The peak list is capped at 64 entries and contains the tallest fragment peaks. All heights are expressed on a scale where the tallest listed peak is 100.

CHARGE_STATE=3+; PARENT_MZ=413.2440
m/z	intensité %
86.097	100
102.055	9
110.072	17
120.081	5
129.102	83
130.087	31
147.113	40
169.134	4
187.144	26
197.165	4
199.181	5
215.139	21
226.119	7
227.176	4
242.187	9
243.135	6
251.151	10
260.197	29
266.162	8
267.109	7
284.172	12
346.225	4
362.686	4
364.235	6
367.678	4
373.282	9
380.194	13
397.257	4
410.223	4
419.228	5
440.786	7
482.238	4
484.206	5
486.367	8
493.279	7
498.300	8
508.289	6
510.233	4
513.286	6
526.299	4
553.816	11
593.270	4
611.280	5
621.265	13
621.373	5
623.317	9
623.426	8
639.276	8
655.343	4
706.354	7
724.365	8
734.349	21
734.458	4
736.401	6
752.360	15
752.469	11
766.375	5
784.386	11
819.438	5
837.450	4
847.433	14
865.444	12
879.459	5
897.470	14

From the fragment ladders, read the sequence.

The 3+ precursor at m/z 413.2440 corresponds to a neutral mass of 1236.710 Da.

y ions, from the C-terminus, starting at water plus a proton (19.018):
y1 147.113: +128.095 = K
y2 260.197: +113.084 = L/I
y3 373.282: +113.085 = L/I
y4 486.367: +113.085 = L/I
y5 623.426: +137.059 = H
y6 752.469: +129.043 = E
From the last y ion to the intact peptide (MH+): 485.25 = an unassigned stretch

The b ladder begins at 1.007 (a proton) and is read from the N-terminus:
b2 243.135: +242.128 = a gap, perhaps E + L/I, or K + N
b(n) 752.360: +509.225 = an unassigned stretch
b(n) 865.444: +113.084 = L/I
How far from the last b ion to MH+ minus water? 354.26 = an unassigned stretch

Between the cleavages of b 243.135 and y 752.469, by the precursor mass: 243.12 = a gap, perhaps D + K, or G + W, or R + S

What the steps support is (242.128 Da)(243.12 Da)EHLLLK; they leave the rest open. Leu and Ile weigh the same, so both are written L.

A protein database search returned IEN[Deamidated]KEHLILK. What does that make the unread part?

IE weighs 242.127, for the gap of 242.128.
N[Deamidated]K weighs 243.122, for the gap of 243.12.
Whole peptide: calculated 1236.708 Da, measured 1236.710.

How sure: 99%
Ions assigned: 147.113 is y1; 260.197 is y2; 373.282 is y3; 187.144 is y3^2; 486.367 is y4; 623.426 is y5; 752.469 is y6; 440.786 is y7^2; 498.300 is y8^2; 243.135 is b2; 752.360 is b6; 865.444 is b7; 129.102 is y1-18; 130.087 is y1-17; 242.187 is y2-18; 734.458 is y6-18; 553.816 is y9-18^2; 734.349 is b6-18; 367.678 is b6-18^2; 847.433 is b7-18; 215.139 is a2; 724.365 is a6; 837.450 is a7; 199.181 is int. LI-28; 227.176 is int. LI; 251.151 is int. HL; 267.109 is int. EH; 364.235 is int. HLI; 380.194 is int. EHL; 493.279 is int. EHLI; 508.289 is int. KEHL; 510.233 is int. N[Deamidated]KEH; 86.097 is imm(L/I); 102.055 is imm(E); 110.072 is imm(H)